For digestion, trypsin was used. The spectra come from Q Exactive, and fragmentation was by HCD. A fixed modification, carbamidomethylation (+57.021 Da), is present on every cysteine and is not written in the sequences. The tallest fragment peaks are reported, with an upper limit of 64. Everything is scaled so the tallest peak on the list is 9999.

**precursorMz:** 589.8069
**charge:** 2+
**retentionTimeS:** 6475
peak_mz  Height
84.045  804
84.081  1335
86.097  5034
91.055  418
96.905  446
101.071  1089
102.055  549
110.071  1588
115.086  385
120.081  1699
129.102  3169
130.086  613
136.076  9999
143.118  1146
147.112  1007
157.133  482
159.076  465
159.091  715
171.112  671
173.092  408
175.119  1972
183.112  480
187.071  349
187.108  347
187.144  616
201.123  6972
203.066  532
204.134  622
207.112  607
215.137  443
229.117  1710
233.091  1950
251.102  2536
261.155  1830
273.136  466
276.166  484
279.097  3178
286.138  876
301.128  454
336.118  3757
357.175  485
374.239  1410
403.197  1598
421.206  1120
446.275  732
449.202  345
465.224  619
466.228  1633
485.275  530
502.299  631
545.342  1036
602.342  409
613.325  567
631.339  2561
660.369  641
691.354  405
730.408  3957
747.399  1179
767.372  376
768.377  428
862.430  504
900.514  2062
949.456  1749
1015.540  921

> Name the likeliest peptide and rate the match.
YDGLVEQLGGK
Match probability: 0.99

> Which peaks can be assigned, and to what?
136.076,Imm-Y
201.123,internal-VE-CO
86.097,Imm-L/I
730.408,y7
336.118,b3
279.097,b2
129.102,y1-H2O
631.339,y6
251.102,a2
900.514,y9
261.155,y3
229.117,internal-VE
374.239,y4
84.081,Imm-K-NH3
143.118,internal-GL-CO
421.206,a4
101.071,Imm-Q
147.112,y1
1015.540,y10
286.138,internal-DGL
84.045,Imm-E-H2O
171.112,internal-GL
502.299,y5
204.134,y2
130.086,y1-NH3
613.325,y6-H2O
102.055,Imm-E
485.275,y5-NH3
357.175,internal-VEQ
187.108,y2-NH3
449.202,b4